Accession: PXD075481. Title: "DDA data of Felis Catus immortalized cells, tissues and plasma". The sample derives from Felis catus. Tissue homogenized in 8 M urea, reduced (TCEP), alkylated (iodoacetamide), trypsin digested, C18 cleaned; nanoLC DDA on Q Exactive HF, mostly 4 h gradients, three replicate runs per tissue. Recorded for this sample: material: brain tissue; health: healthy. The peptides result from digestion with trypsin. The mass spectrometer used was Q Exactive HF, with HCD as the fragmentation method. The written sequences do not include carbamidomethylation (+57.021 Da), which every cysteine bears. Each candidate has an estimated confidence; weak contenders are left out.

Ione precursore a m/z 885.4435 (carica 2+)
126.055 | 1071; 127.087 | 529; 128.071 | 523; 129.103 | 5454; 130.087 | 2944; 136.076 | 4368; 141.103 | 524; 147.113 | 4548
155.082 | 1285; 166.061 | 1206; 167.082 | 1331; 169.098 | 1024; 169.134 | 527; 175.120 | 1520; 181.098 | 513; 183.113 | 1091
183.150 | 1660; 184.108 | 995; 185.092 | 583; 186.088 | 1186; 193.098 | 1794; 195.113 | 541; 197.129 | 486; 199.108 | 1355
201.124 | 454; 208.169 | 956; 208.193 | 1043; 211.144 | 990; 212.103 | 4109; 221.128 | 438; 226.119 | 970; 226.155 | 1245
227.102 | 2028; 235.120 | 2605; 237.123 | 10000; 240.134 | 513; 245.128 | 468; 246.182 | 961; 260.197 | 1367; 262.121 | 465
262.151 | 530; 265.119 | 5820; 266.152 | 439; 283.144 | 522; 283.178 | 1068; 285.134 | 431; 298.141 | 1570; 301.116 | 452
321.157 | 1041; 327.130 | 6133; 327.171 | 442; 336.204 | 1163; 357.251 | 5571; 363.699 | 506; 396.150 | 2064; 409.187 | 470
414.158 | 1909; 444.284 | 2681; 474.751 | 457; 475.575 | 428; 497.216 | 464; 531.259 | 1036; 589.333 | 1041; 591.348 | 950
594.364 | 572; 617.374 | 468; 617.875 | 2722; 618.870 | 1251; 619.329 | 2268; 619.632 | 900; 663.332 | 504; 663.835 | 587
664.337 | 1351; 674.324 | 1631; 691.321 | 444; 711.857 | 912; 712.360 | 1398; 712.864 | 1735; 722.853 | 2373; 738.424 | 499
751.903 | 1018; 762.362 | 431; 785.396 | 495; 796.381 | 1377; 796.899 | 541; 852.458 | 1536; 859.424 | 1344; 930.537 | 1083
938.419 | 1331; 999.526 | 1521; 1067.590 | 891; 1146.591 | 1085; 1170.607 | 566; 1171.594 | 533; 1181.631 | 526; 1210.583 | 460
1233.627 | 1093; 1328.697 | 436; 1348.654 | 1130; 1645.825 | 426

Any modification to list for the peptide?
Yes, record cyclisation to pyroglutamate on the N-terminus.

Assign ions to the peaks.
129.103 is y1-H2O | 130.087 is y1-NH3 | 147.113 is y1 | 183.113 is a2 | 193.098 is b2-H2O | 260.197 is y2 | 327.130 is int PND | 357.251 is y3 | 409.187 is int FFN | 414.158 is int PNDS | 444.284 is y4 | 591.348 is y5 | 722.853 is y12-H2O(2+) | 738.424 is y6 | 852.458 is y7 | 999.526 is y8 | 1146.591 is y9 | 1233.627 is y10 | 1348.654 is y11

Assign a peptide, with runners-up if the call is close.
(-17.03)-QVPNDSFFNFFSPLK
Assignment confidence: very strong, 99%

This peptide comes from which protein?
Nucleosome assembly protein 1 like 4 (NAP1L4, A0ABI7W9H2), residues 283 to 297.

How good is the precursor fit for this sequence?
The m/z calculates to 885.4303, so the error is +14.9 ppm.

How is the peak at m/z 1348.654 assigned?
m/z 1348.654 corresponds to y11, i.e. the last 11 residues (DSFFNFFSPLK), charge 1+.

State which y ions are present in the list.
y1, y2, y3, y4, y5, y6, y7, y8, y9, y10 and y11.